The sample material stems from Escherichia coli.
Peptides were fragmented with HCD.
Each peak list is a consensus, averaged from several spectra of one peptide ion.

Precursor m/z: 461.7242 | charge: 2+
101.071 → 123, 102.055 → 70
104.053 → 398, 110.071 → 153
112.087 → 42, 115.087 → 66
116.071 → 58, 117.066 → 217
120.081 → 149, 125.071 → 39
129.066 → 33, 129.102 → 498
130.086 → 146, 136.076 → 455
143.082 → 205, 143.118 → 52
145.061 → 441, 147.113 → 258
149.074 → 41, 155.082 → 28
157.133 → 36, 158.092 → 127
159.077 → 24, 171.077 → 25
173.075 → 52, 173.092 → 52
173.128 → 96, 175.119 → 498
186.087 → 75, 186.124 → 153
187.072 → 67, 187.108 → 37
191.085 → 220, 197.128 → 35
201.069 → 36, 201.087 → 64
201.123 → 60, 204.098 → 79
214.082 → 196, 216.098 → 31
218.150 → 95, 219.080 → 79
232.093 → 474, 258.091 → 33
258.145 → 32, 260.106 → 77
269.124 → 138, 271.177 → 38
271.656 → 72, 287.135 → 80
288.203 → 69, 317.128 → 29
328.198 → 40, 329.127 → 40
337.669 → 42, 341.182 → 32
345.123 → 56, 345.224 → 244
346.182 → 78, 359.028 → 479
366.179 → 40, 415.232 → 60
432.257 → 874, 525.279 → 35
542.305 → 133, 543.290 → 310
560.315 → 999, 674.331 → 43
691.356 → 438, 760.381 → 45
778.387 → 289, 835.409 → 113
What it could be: {"SGSMQSGLR": "confident"}
PTMs: none
Protein: Non-specific ribonucleoside hydrolase RihC (rihC, P22564)
Location: 223-231
Species: Escherichia coli
Residues whose order the peaks leave open: none
Assignments:
  101.07 immonium Q
  104.05 immonium M
  112.09 immonium R-17
  117.07 a2
  145.06 b2
  158.09 y1-17
  175.12 y1
  191.09 int SM-28
  201.07 int SM-18
  204.10 a3
  214.08 b3-18
  216.10 int QS
  219.08 int SM
  232.09 b3
  258.15 int SGL
  260.11 int MQ
  271.18 y2-17
  271.66 y5-18^2
  288.20 y2
  328.20 y3-17
  337.67 y6-17^2
  345.12 b4-18
  345.22 y3
  346.18 y6^2
  415.23 y4-17
  432.26 y4
  542.31 y5-18
  543.29 y5-17
  560.32 y5
  674.33 y6-17
  691.36 y6
  760.38 y7-18
  778.39 y7
  835.41 y8